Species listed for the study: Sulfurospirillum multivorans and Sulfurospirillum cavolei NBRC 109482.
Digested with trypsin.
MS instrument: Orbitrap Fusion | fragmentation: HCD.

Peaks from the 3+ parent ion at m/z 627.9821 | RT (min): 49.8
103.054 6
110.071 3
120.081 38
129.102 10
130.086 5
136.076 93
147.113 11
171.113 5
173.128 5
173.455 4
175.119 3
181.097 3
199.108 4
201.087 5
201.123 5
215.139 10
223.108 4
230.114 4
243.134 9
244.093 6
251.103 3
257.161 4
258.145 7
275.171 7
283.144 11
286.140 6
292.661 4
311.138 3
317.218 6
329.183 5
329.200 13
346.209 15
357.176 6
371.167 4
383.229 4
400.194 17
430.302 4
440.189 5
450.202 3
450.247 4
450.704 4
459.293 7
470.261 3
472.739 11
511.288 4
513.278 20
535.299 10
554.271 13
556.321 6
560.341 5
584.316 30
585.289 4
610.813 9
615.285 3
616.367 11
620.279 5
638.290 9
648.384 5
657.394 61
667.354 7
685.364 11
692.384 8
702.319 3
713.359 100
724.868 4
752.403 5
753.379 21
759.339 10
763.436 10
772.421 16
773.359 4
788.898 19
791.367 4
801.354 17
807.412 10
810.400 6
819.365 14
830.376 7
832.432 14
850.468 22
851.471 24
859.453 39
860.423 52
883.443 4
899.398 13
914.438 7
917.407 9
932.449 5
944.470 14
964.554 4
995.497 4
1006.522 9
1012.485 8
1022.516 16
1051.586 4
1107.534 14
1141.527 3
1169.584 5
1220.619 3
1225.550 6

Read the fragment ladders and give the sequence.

Precursor (3+) at m/z 627.9821: neutral mass 1880.924 Da.

From a start of water plus a proton (19.018), the y ions read from the C-terminal end:
y1 147.113: +128.095 = K
y2 275.171: +128.058 = Q
y3 346.209: +71.038 = A
y4 459.293: +113.084 = L/I
y5 560.341: +101.048 = T
y6 657.394: +97.053 = P
y7 772.421: +115.027 = D
y8 859.453: +87.032 = S
y9 1022.516: +163.063 = Y
y10 1169.584: +147.068 = F
Intact peptide (MH+) less the final y ion: 712.35 = a gap that this step does not resolve

b series, N-terminal residue first, counted from a proton (1.007):
b 400.194: +399.187 = a gap that this step does not resolve
b 513.278: +113.084 = L/I
b 584.316: +71.038 = A
b 713.359: +129.043 = E
b 860.423: +147.064 = F
b 1225.550: +365.127 = a gap that this step does not resolve

From these steps alone: [399.187]LAEFYSDPTLAQK. Mass does not tell L from I, so L stands for either.

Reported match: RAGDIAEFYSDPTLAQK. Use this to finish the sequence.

RAGD weighs 399.187, for the gap of 399.187.
Total: 1880.927 Da calculated, 1880.924 Da from the precursor.

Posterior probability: 99%
Annotated peaks:
120.081 F immonium
129.102 y1-H2O
130.086 y1-NH3
136.076 Y immonium
147.113 y1
171.113 int(PT-CO)
181.097 int(PT-H2O)
199.108 int(PT)
201.087 int(AE)
215.139 int(TL)
223.108 int(YS-CO)
244.093 int(AGD)
251.103 int(YS)
257.161 y2-H2O
258.145 y2-NH3
275.171 y2
283.144 int(FY-CO)
286.140 int(GDI)
292.661 b6^2+
311.138 int(FY)
329.183 y3-NH3
329.200 y6^2+
346.209 y3
357.176 int(AGDI)
383.229 int(PTLA)
400.194 b4
459.293 y4
511.288 int(PTLAQ)
513.278 b5
556.321 a6
560.341 y5
584.316 b6
657.394 y6
685.364 a7
713.359 b7
772.421 y7
832.432 a8
859.453 y8
860.423 b8
1022.516 y9
1169.584 y10
1225.550 b11
Probable second peptide in the scan: NRGEASSGASISFGEIGLK/3 at m/z 627.32, with y3 317.218, y4 430.302, b6 615.285, y6 616.367, b7 702.319, b8 759.339, y7 763.436, b9 830.376, y8 850.468, b10 917.407